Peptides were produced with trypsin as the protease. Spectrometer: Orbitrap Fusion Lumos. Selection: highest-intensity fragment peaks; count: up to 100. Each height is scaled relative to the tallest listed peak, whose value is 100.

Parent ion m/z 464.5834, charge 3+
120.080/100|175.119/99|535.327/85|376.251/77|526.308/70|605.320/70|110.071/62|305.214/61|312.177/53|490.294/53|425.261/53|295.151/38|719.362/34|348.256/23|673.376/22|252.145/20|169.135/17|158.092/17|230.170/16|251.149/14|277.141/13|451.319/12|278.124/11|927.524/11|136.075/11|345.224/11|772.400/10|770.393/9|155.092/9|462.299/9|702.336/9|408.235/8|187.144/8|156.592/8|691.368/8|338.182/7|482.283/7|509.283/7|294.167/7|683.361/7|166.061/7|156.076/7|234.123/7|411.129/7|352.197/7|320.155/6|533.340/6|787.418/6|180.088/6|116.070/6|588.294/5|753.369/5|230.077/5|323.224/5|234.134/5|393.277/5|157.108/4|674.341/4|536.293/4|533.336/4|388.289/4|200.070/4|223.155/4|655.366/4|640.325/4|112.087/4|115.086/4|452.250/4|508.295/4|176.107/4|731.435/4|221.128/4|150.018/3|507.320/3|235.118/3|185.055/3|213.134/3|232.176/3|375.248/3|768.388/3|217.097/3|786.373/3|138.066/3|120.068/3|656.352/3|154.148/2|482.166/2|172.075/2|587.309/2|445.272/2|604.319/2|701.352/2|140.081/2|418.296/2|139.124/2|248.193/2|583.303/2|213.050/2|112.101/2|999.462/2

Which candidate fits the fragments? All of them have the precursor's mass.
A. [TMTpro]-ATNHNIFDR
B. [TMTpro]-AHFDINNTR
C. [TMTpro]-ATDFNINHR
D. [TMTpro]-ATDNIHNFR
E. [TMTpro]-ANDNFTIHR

Answer: E

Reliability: high
Annotation:
| m/z | ion |
|---|---|
| 120.080 | immonium F |
| 175.119 | y1 |
| 376.251 | b1 |
| 526.308 | y4 |
| 605.320 | b3 |
| 110.071 | immonium H |
| 305.214 | whole tag |
| 312.177 | y2 |
| 490.294 | b2 |
| 425.261 | y3 |
| 295.151 | y2-NH3 |
| 719.362 | b4 |
| 348.256 | a1 |
| 673.376 | y5 |
| 158.092 | y1-NH3 |
| 251.149 | internal IH |
| 770.393 | y6-NH3 |
| 462.299 | a2 |
| 702.336 | b4-NH3 |
| 408.235 | y3-NH3 |
| 156.592 | y2^2 |
| 691.368 | a4 |
| 509.283 | y4-NH3 |
| 294.167 | y2-H2O |
| 352.197 | internal TIH |
| 787.418 | y6 |
| 588.294 | b3-NH3 |
| 230.077 | internal ND |
| 157.108 | y1-H2O |
| 223.155 | internal IH-CO |
| 655.366 | y5-H2O |
| 112.087 | immonium R-NH3 |
| 508.295 | y4-H2O |
| 213.134 | y3^2 |
| 656.352 | y5-NH3 |
| 587.309 | b3-H2O |
| 701.352 | b4-H2O |
| 999.462 | y8-NH3 |